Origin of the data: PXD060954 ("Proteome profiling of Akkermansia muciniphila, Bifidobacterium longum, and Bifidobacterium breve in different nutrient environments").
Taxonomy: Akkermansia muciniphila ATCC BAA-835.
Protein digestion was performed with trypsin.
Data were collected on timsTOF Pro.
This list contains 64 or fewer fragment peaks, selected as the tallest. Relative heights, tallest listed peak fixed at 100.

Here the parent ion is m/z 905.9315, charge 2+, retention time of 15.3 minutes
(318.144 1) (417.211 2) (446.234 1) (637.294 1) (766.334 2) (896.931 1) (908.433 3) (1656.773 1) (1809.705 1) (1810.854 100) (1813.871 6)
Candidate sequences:
#1 PGYVGYEEGGQLSEAVR (prob. 0.90)
Modified residues: none; Formula: C79H119N21O28; Share of listed intensity explained: 91%; Bond coverage: 5 of 16; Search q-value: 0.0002; Organism: Akkermansia muciniphila; Neutral mass: 1809.848 Da; Cleavage: one end was not made by the enzyme
Annotation: y15 (1656.773); b3 (318.144); b4 (417.211); b6 (637.294); b7 (766.334); prec-H2O 2+ (896.931); prec (1810.854)